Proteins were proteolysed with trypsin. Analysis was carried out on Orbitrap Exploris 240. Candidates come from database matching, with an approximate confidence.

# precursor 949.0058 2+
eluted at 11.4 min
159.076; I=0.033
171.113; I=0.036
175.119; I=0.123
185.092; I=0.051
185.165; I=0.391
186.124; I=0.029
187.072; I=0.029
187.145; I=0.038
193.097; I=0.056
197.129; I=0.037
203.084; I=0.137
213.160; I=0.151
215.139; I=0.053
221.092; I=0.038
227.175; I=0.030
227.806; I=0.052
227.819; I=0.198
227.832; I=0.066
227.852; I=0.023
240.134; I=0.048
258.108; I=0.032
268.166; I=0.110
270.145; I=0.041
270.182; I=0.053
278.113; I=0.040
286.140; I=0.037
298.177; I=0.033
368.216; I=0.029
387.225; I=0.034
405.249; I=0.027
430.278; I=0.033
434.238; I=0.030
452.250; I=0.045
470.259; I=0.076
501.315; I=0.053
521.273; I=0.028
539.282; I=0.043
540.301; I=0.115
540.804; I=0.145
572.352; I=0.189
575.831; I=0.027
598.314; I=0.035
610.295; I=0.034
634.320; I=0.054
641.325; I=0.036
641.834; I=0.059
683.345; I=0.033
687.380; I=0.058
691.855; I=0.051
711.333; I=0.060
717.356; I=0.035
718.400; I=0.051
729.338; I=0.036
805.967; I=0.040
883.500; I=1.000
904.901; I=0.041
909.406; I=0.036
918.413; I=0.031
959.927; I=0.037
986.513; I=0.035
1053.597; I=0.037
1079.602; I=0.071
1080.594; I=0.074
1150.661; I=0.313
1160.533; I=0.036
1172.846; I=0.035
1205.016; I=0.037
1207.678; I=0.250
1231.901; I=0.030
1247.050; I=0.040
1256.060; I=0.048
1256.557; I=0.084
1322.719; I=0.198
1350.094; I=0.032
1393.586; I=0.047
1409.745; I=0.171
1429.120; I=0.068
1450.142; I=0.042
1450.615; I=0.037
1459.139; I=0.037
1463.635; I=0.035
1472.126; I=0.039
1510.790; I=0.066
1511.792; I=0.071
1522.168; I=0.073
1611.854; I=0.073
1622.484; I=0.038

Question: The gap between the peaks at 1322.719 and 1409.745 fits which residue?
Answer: The match is serine (S): gap 87.026, residue mass 87.032.

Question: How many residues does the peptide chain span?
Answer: Length: 20 residues.

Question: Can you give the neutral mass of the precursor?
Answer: The value is 1895.997 Da, the product of (m/z − 1.00728) and 2.

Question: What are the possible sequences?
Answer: ATITTSN[Deamidated]GPGIPVDAAALRA, very strong, 99%

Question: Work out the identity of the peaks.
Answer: internal-DA-CO at 159.076, internal-GI at 171.113, internal-DA at 187.072, internal-TI-CO at 187.145, internal-PV at 197.129, internal-TI at 215.139, internal-DAA at 258.108, b3-H2O at 268.166, internal-VDA at 286.140, b4 at 387.225, y4 at 430.278, b5-H2O at 470.259, y5 at 501.315, y6 at 572.352, y12(2+) at 575.831, y7 at 687.380, b8-H2O at 729.338, y9 at 883.500, y11 at 1053.597, y12 at 1150.661, y13 at 1207.678, y14 at 1322.719, y15 at 1409.745, y16 at 1510.790, y16 isotope at 1511.792

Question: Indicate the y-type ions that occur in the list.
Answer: y4, y5, y6, y7, y9, y11, y12, y13, y14, y15 and y16.